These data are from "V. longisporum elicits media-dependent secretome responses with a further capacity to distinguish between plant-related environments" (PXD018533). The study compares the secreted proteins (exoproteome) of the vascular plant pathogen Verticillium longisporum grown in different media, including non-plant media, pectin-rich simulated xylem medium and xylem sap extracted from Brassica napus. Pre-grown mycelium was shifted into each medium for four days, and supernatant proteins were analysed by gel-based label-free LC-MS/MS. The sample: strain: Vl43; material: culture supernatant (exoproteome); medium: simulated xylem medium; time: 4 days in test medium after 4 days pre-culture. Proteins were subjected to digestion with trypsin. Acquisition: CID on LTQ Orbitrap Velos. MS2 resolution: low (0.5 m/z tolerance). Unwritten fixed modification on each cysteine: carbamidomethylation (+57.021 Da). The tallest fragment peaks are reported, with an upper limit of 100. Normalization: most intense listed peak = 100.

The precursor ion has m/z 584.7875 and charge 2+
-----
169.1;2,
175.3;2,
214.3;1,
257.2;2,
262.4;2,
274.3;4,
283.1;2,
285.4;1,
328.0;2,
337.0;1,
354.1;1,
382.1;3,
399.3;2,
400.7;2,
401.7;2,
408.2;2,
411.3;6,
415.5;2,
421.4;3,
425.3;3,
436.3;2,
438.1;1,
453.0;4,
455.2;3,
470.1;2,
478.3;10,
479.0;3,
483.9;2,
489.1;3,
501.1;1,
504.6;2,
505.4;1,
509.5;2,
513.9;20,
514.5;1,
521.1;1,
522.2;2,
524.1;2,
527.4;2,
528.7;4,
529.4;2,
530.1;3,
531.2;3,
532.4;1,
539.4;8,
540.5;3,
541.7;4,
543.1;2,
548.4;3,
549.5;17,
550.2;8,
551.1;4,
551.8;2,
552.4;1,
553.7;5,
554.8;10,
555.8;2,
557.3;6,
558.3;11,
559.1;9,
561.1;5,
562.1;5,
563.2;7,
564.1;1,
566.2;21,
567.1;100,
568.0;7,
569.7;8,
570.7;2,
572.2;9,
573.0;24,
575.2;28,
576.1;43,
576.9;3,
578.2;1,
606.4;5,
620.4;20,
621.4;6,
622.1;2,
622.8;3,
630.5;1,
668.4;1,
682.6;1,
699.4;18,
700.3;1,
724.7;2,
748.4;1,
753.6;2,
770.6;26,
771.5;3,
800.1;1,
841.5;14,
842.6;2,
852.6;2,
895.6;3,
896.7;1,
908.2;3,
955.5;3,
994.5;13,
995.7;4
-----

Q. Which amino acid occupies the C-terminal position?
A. Arginine [R].

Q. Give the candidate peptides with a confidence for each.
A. AAANAACQHVR
Certainty: confident

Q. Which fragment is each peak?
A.
- 274.3: y2
- 411.3: y3
- 421.4: y7++
- 478.3: y8++
- 513.9: y9++
- 539.4: y4
- 540.5: y4 isotope
- 549.5: y10++
- 576.1: precursor-H2O++
- 699.4: y5
- 700.3: y5 isotope
- 770.6: y6
- 771.5: y6 isotope
- 841.5: y7
- 842.6: y7 isotope
- 895.6: b9
- 896.7: b9 isotope
- 955.5: y8
- 994.5: b10
- 995.7: b10 isotope

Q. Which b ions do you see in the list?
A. b9 and b10.